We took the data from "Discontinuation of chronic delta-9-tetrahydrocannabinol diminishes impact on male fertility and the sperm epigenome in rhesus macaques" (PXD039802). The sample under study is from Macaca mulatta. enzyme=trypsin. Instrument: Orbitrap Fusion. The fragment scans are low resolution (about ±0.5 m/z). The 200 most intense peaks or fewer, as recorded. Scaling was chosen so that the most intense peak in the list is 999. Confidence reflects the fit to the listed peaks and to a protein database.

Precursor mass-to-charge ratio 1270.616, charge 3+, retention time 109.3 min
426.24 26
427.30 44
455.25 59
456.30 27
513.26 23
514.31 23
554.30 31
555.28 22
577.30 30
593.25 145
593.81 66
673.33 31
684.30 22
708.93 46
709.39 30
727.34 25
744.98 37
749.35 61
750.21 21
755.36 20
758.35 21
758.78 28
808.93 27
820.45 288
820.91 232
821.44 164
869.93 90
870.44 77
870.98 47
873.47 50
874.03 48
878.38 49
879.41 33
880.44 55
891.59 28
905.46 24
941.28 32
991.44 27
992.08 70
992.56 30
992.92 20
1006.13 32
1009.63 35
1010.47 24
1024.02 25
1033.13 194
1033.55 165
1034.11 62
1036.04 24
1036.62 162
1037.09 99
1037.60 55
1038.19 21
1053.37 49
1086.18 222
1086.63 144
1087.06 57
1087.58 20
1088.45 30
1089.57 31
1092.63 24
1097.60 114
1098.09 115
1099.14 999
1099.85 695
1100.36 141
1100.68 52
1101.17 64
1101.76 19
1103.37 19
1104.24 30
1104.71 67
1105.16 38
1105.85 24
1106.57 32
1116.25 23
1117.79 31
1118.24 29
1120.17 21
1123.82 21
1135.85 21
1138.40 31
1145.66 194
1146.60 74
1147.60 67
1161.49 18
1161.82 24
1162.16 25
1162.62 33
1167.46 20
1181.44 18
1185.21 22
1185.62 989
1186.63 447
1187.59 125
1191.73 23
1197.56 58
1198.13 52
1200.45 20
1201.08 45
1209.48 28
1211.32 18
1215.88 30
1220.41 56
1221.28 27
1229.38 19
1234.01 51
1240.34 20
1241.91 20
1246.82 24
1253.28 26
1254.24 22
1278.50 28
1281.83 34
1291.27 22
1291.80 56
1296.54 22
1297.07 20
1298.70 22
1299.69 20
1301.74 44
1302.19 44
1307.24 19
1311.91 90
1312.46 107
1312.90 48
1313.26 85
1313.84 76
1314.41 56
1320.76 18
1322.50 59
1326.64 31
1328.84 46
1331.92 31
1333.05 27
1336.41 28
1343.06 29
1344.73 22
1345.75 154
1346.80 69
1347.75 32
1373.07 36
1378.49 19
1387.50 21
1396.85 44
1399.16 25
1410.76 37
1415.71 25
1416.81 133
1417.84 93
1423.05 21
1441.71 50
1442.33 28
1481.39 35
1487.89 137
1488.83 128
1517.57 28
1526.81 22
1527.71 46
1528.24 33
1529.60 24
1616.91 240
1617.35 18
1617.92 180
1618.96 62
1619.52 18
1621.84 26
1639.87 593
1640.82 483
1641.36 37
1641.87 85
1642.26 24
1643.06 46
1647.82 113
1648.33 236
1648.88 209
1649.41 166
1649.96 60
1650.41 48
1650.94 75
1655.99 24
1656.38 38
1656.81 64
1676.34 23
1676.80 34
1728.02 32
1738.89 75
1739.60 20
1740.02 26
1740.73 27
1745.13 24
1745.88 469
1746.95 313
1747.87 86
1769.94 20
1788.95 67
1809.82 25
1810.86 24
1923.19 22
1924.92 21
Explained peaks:
y_5: 577.30
y_11++: 593.25
y_7: 749.35
y_7 iso1: 750.21
y_15++: 820.45
y_16++: 869.93
y_8: 878.38
y_8 iso1: 879.41
y_9: 991.44
y_20++: 1033.13
b_18++: 1036.62
b_19++: 1086.18
y_21++: 1097.60
y_11: 1185.62
y_11 iso1: 1186.63
y_12: 1298.70
y_12 iso1: 1299.69
b_10: 1345.75
b_10 iso1: 1346.80
b_11: 1416.81
b_11 iso1: 1417.84
b_12: 1487.89
b_12 iso1: 1488.83
b_13: 1616.91
y_15-H2O: 1621.84
y_15: 1639.87
y_15 iso1: 1640.82
y_16: 1738.89
b_14: 1745.88
b_14 iso1: 1746.95
Best match: (tmtpro)-LGLGIDEDEVAAEEPSAAVPDEIPPLEGDEDASR [strong]
Molecular formula: C156[13C]7H258N38[15N]2O64 | Explained intensity: 38% | Bonds covered: 13 of 33 | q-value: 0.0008 | Precursor neutral mass: 3808.826 Da | Stretches of unproven order: L1-V10, P15-A18, P20-E22, G28-D29, E30-R34